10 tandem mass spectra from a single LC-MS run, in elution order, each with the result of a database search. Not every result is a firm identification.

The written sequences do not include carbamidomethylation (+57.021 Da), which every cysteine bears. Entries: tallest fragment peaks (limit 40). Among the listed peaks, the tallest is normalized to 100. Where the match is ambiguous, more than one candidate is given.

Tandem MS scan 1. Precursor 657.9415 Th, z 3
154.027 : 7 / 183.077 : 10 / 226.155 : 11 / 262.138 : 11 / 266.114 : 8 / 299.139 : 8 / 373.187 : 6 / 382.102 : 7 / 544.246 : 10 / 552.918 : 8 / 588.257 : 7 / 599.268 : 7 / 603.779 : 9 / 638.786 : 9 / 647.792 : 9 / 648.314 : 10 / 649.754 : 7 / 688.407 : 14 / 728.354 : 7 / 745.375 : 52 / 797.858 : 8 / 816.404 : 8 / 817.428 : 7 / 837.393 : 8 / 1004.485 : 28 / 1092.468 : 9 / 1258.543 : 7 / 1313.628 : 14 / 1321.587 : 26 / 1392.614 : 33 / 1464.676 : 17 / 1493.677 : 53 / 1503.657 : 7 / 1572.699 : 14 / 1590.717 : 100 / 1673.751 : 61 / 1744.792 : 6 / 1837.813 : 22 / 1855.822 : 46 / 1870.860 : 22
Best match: EAT[Phospho]PTADSN[Deamidated]STAPKEEDK
Assignment confidence: medium, 80%
Runners-up: something else - very low, 20%
Neutral mass: 1970.803 Da
Assigned peaks:
154.027 : 7 unassigned / 183.077 : 10 b2-H2O / 226.155 : 11 internal-PK / 262.138 : 11 y2 / 266.114 : 8 unassigned / 299.139 : 8 unassigned / 373.187 : 6 y6^2+ / 382.102 : 7 b3 / 544.246 : 10 unassigned / 552.918 : 8 unassigned / 588.257 : 7 unassigned / 599.268 : 7 internal-PKEED / 603.779 : 9 y11^2+ / 638.786 : 9 unassigned / 647.792 : 9 unassigned / 648.314 : 10 y5 / 649.754 : 7 unassigned / 688.407 : 14 unassigned / 728.354 : 7 y6-NH3 / 745.375 : 52 y6 / 797.858 : 8 unassigned / 816.404 : 8 y7 / 817.428 : 7 unassigned / 837.393 : 8 y16-H3PO4^2+ / 1004.485 : 28 y9 / 1092.468 : 9 unassigned / 1258.543 : 7 unassigned / 1313.628 : 14 unassigned / 1321.587 : 26 y12 / 1392.614 : 33 y13 / 1464.676 : 17 unassigned / 1493.677 : 53 y14 / 1503.657 : 7 unassigned / 1572.699 : 14 y15-H2O / 1590.717 : 100 y15 / 1673.751 : 61 y16-H3PO4 / 1744.792 : 6 y17-H3PO4 / 1837.813 : 22 unassigned / 1855.822 : 46 unassigned / 1870.860 : 22 unassigned

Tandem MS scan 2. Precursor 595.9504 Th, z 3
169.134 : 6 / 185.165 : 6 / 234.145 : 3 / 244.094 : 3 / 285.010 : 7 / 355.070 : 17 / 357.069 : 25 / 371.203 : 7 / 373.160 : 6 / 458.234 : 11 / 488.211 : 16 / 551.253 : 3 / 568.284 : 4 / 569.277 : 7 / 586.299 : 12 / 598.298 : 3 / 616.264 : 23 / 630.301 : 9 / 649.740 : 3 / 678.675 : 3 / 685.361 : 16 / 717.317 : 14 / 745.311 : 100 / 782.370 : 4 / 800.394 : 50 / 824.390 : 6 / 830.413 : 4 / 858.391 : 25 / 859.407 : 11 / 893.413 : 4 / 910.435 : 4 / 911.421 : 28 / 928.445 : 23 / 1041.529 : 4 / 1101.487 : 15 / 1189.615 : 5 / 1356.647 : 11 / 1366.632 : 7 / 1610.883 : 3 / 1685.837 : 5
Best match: TRDDQELQDVQSHSK
Assignment confidence: medium, 75%
Runners-up: something else - very low, 25%
Neutral mass: 1784.829 Da
Assigned peaks:
169.134 : 6 unassigned / 185.165 : 6 unassigned / 234.145 : 3 y2 / 244.094 : 3 internal-DQ / 285.010 : 7 unassigned / 355.070 : 17 unassigned / 357.069 : 25 unassigned / 371.203 : 7 y3 / 373.160 : 6 b6^2+ / 458.234 : 11 y4 / 488.211 : 16 b4 / 551.253 : 3 b9^2+ / 568.284 : 4 y5-H2O / 569.277 : 7 y5-NH3 / 586.299 : 12 y5 / 598.298 : 3 unassigned / 616.264 : 23 b5 / 630.301 : 9 unassigned / 649.740 : 3 unassigned / 678.675 : 3 unassigned / 685.361 : 16 y6 / 717.317 : 14 a6 / 745.311 : 100 b6 / 782.370 : 4 y7-H2O / 800.394 : 50 y7 / 824.390 : 6 unassigned / 830.413 : 4 unassigned / 858.391 : 25 b7 / 859.407 : 11 unassigned / 893.413 : 4 unassigned / 910.435 : 4 y8-H2O / 911.421 : 28 y8-NH3 / 928.445 : 23 y8 / 1041.529 : 4 y9 / 1101.487 : 15 b9 / 1189.615 : 5 unassigned / 1356.647 : 11 unassigned / 1366.632 : 7 unassigned / 1610.883 : 3 unassigned / 1685.837 : 5 unassigned

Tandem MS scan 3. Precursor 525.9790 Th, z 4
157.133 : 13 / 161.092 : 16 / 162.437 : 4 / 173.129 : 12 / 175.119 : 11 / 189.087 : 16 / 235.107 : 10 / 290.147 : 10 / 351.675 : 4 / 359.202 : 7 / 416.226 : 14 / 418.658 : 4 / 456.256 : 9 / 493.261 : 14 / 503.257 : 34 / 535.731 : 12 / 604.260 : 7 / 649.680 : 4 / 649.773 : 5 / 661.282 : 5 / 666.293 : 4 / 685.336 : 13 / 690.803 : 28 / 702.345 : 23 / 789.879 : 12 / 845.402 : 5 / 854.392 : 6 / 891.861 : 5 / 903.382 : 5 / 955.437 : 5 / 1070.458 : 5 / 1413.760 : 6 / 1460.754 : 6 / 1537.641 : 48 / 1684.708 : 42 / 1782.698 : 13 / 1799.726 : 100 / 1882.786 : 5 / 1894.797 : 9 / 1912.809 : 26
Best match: TSIDFSENHN[Deamidated]GNSGHSGPSR
Assignment confidence: fairly high, 95%
Modifications: deamidation on N10
Precursor error: -1.1 ppm
Neutral mass: 2099.887 Da
Assigned peaks:
157.133 : 13 unassigned / 161.092 : 16 a2 / 162.437 : 4 unassigned / 173.129 : 12 unassigned / 175.119 : 11 y1 / 189.087 : 16 b2 / 235.107 : 10 internal-FS / 290.147 : 10 unassigned / 351.675 : 4 unassigned / 359.202 : 7 y3 / 416.226 : 14 y4 / 418.658 : 4 unassigned / 456.256 : 9 unassigned / 493.261 : 14 unassigned / 503.257 : 34 y5 / 535.731 : 12 y11^2+ / 604.260 : 7 y12^2+ / 649.680 : 4 unassigned / 649.773 : 5 unassigned / 661.282 : 5 y13^2+ / 666.293 : 4 unassigned / 685.336 : 13 unassigned / 690.803 : 28 unassigned / 702.345 : 23 unassigned / 789.879 : 12 unassigned / 845.402 : 5 unassigned / 854.392 : 6 unassigned / 891.861 : 5 y17-NH3^2+ / 903.382 : 5 unassigned / 955.437 : 5 y10 / 1070.458 : 5 y11 / 1413.760 : 6 unassigned / 1460.754 : 6 unassigned / 1537.641 : 48 y15 / 1684.708 : 42 y16 / 1782.698 : 13 y17-NH3 / 1799.726 : 100 y17 / 1882.786 : 5 unassigned / 1894.797 : 9 y18-H2O / 1912.809 : 26 y18

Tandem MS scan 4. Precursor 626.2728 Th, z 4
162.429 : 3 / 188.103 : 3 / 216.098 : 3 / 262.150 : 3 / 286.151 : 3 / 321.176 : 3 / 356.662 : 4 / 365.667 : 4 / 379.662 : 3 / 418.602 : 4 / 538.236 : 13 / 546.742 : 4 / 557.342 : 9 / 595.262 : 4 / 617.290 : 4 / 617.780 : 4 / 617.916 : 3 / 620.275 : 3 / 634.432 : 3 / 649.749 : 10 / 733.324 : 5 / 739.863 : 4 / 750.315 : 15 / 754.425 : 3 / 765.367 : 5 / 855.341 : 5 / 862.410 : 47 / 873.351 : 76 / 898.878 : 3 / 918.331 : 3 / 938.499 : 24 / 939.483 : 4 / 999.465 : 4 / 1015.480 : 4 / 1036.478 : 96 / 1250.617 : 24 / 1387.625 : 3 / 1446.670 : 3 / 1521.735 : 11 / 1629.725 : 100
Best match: ERHN[Deamidated]GYDPCNMKHPTDLDSSK
Assignment confidence: fairly high, 90%
Modifications: deamidation on N4
Precursor error: -3.1 ppm
Neutral mass: 2501.062 Da
Assigned peaks:
162.429 : 3 unassigned / 188.103 : 3 unassigned / 216.098 : 3 unassigned / 262.150 : 3 unassigned / 286.151 : 3 b2 / 321.176 : 3 y3 / 356.662 : 4 unassigned / 365.667 : 4 unassigned / 379.662 : 3 b6^2+ / 418.602 : 4 unassigned / 538.236 : 13 b4 / 546.742 : 4 unassigned / 557.342 : 9 unassigned / 595.262 : 4 b5 / 617.290 : 4 unassigned / 617.780 : 4 unassigned / 617.916 : 3 unassigned / 620.275 : 3 unassigned / 634.432 : 3 unassigned / 649.749 : 10 unassigned / 733.324 : 5 unassigned / 739.863 : 4 unassigned / 750.315 : 15 unassigned / 754.425 : 3 unassigned / 765.367 : 5 y7 / 855.341 : 5 b7-H2O / 862.410 : 47 y8 / 873.351 : 76 b7 / 898.878 : 3 unassigned / 918.331 : 3 unassigned / 938.499 : 24 unassigned / 939.483 : 4 unassigned / 999.465 : 4 y9 / 1015.480 : 4 unassigned / 1036.478 : 96 unassigned / 1250.617 : 24 unassigned / 1387.625 : 3 unassigned / 1446.670 : 3 unassigned / 1521.735 : 11 unassigned / 1629.725 : 100 y14

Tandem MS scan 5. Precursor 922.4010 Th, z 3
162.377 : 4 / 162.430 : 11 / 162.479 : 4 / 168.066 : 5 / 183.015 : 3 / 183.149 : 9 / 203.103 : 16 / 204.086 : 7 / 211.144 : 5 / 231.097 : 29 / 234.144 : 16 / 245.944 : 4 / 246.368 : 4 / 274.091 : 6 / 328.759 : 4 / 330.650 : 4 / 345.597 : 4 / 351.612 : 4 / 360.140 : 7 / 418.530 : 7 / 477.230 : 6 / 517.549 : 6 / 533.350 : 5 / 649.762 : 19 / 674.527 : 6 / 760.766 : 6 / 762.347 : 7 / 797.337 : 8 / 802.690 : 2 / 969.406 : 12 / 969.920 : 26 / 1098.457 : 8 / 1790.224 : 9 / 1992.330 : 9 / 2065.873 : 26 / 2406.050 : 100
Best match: TEEPIEEGDQNNGAHN[Deamidated]GPAAQQGADSK
Assignment confidence: low, 45%
Runners-up: TEEPIEEGDQNN[Deamidated]GAHNGPAAQQGADSK - very low, 35%; something else - very low, 20%
Neutral mass: 2764.181 Da
Assigned peaks, assuming the first:
162.377 : 4 unassigned / 162.430 : 11 unassigned / 162.479 : 4 unassigned / 168.066 : 5 unassigned / 183.015 : 3 unassigned / 183.149 : 9 internal-PI-CO / 203.103 : 16 a2 / 204.086 : 7 unassigned / 211.144 : 5 internal-PI / 231.097 : 29 b2 / 234.144 : 16 y2 / 245.944 : 4 unassigned / 246.368 : 4 unassigned / 274.091 : 6 unassigned / 328.759 : 4 unassigned / 330.650 : 4 unassigned / 345.597 : 4 unassigned / 351.612 : 4 unassigned / 360.140 : 7 b3 / 418.530 : 7 unassigned / 477.230 : 6 y5 / 517.549 : 6 unassigned / 533.350 : 5 unassigned / 649.762 : 19 unassigned / 674.527 : 6 unassigned / 760.766 : 6 unassigned / 762.347 : 7 y16^2+ / 797.337 : 8 unassigned / 802.690 : 2 y24^3+ / 969.406 : 12 unassigned / 969.920 : 26 unassigned / 1098.457 : 8 y22^2+ / 1790.224 : 9 unassigned / 1992.330 : 9 unassigned / 2065.873 : 26 unassigned / 2406.050 : 100 y24

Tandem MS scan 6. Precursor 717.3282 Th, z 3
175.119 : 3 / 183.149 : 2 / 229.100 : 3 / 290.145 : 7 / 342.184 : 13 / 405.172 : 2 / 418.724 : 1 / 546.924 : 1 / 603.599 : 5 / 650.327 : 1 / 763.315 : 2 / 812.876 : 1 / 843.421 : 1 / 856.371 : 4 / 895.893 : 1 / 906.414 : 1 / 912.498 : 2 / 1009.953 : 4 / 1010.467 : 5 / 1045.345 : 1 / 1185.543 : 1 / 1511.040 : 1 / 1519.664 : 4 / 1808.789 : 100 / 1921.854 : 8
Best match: MPIPSVVIEPASSNEGDDDR plus a sodium ion in place of a proton (+21.982 Da), site not determined
Assignment confidence: low, 40%
Runners-up: something else - low, 60%
Neutral mass: 2148.963 Da
Assigned peaks:
175.119 : 3 y1 / 183.149 : 2 unassigned / 229.100 : 3 b2 / 290.145 : 7 y2 / 342.184 : 13 b3 / 405.172 : 2 y3 / 418.724 : 1 unassigned / 546.924 : 1 unassigned / 603.599 : 5 y17^3+ / 650.327 : 1 unassigned / 763.315 : 2 y14^2+ / 812.876 : 1 unassigned / 843.421 : 1 unassigned / 856.371 : 4 y16^2+ / 895.893 : 1 y17-H2O^2+ / 906.414 : 1 unassigned / 912.498 : 2 unassigned / 1009.953 : 4 unassigned / 1010.467 : 5 unassigned / 1045.345 : 1 unassigned / 1185.543 : 1 unassigned / 1511.040 : 1 unassigned / 1519.664 : 4 unassigned / 1808.789 : 100 y17 / 1921.854 : 8 unassigned

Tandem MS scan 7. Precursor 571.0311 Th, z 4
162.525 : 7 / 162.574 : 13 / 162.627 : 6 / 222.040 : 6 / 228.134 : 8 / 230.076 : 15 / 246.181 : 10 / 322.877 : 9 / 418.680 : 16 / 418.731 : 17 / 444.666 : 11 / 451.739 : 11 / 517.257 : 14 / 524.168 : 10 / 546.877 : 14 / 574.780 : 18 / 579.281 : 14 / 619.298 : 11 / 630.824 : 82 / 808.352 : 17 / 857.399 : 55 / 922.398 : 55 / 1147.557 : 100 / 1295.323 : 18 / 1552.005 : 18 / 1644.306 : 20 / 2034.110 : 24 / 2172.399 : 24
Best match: N[Deamidated]NVHINDNVLNMSHEFGVVK
Assignment confidence: low, 50%
Runners-up: NN[Deamidated]VHINDNVLNMSHEFGVVK - very low, 35%
Neutral mass: 2280.095 Da
Assigned peaks, assuming the first:
162.525 : 7 unassigned / 162.574 : 13 unassigned / 162.627 : 6 unassigned / 222.040 : 6 unassigned / 228.134 : 8 internal-IN / 230.076 : 15 b2 / 246.181 : 10 y2 / 322.877 : 9 unassigned / 418.680 : 16 unassigned / 418.731 : 17 unassigned / 444.666 : 11 unassigned / 451.739 : 11 y8^2+ / 517.257 : 14 y9^2+ / 524.168 : 10 unassigned / 546.877 : 14 unassigned / 574.780 : 18 unassigned / 579.281 : 14 b5 / 619.298 : 11 unassigned / 630.824 : 82 y11^2+ / 808.352 : 17 b7 / 857.399 : 55 unassigned / 922.398 : 55 b8 / 1147.557 : 100 y10 / 1295.323 : 18 unassigned / 1552.005 : 18 unassigned / 1644.306 : 20 unassigned / 2034.110 : 24 unassigned / 2172.399 : 24 unassigned

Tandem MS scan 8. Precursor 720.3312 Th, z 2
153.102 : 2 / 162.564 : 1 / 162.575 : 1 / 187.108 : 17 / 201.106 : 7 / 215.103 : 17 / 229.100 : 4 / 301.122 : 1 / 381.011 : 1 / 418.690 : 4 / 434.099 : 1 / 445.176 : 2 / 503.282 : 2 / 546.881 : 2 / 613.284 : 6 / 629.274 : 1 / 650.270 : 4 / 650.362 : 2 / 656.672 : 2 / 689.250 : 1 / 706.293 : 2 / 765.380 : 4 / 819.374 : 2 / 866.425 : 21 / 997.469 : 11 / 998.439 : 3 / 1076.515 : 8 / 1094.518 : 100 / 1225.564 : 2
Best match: DVMPMTDFNLEK
Assignment confidence: high, 99%
Modifications: none
Precursor error: +0.4 ppm
Neutral mass: 1438.648 Da
Assigned peaks:
153.102 : 2 unassigned / 162.564 : 1 unassigned / 162.575 : 1 unassigned / 187.108 : 17 a2 / 201.106 : 7 internal-MP-CO / 215.103 : 17 b2 / 229.100 : 4 internal-MP / 301.122 : 1 unassigned / 381.011 : 1 unassigned / 418.690 : 4 unassigned / 434.099 : 1 unassigned / 445.176 : 2 internal-PMTD / 503.282 : 2 y4 / 546.881 : 2 unassigned / 613.284 : 6 y10^2+ / 629.274 : 1 unassigned / 650.270 : 4 unassigned / 650.362 : 2 y5 / 656.672 : 2 unassigned / 689.250 : 1 unassigned / 706.293 : 2 internal-PMTDFN / 765.380 : 4 y6 / 819.374 : 2 unassigned / 866.425 : 21 y7 / 997.469 : 11 y8 / 998.439 : 3 unassigned / 1076.515 : 8 y9-H2O / 1094.518 : 100 y9 / 1225.564 : 2 y10

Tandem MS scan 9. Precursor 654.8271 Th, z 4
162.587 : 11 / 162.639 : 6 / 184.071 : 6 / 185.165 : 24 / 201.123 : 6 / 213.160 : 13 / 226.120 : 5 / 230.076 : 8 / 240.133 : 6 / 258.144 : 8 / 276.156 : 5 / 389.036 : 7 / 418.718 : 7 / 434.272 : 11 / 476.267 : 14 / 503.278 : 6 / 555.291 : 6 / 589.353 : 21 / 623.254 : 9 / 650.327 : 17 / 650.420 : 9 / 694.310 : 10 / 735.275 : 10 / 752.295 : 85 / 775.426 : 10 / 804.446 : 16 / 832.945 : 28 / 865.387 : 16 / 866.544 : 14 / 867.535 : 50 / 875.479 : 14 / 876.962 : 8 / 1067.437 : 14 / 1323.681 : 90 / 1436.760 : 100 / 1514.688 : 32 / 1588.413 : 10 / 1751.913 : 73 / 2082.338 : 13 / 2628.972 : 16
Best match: none found
Neutral mass: 2615.279 Da

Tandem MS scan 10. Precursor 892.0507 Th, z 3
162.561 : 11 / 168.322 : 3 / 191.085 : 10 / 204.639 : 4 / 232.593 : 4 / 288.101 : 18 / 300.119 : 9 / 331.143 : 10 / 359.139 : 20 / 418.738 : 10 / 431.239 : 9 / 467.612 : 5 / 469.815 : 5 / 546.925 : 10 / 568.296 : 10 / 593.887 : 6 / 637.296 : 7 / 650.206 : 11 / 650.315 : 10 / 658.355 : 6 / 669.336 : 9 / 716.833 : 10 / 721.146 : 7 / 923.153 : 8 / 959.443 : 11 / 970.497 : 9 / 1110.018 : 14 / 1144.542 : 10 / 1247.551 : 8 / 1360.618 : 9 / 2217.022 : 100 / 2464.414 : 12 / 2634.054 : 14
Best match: S[Phospho]MSAPSDLEMIANSDVEFTHGAQR isolated at M+1
Assignment confidence: medium, 70%
Runners-up: SMS[Phospho]APSDLEMIANSDVEFTHGAQR isolated at M+1 - very low, 20%
Neutral mass: 2673.130 Da (M+1 peak)
Assigned peaks, assuming the first:
162.561 : 11 unassigned / 168.322 : 3 unassigned / 191.085 : 10 unassigned / 204.639 : 4 unassigned / 232.593 : 4 unassigned / 288.101 : 18 b3-H3PO4 / 300.119 : 9 internal-PSD / 331.143 : 10 unassigned / 359.139 : 20 b4-H3PO4 / 418.738 : 10 unassigned / 431.239 : 9 y4 / 467.612 : 5 unassigned / 469.815 : 5 unassigned / 546.925 : 10 unassigned / 568.296 : 10 y5 / 593.887 : 6 unassigned / 637.296 : 7 unassigned / 650.206 : 11 unassigned / 650.315 : 10 unassigned / 658.355 : 6 unassigned / 669.336 : 9 y6 / 716.833 : 10 unassigned / 721.146 : 7 unassigned / 923.153 : 8 unassigned / 959.443 : 11 y17^2+ / 970.497 : 9 unassigned / 1110.018 : 14 unassigned / 1144.542 : 10 y21^2+ / 1247.551 : 8 unassigned / 1360.618 : 9 y12 / 2217.022 : 100 y20 / 2464.414 : 12 unassigned / 2634.054 : 14 unassigned

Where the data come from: Source organism: Carassius carassius. The protease here was trypsin. Tandem mass spectra were obtained on Q Exactive.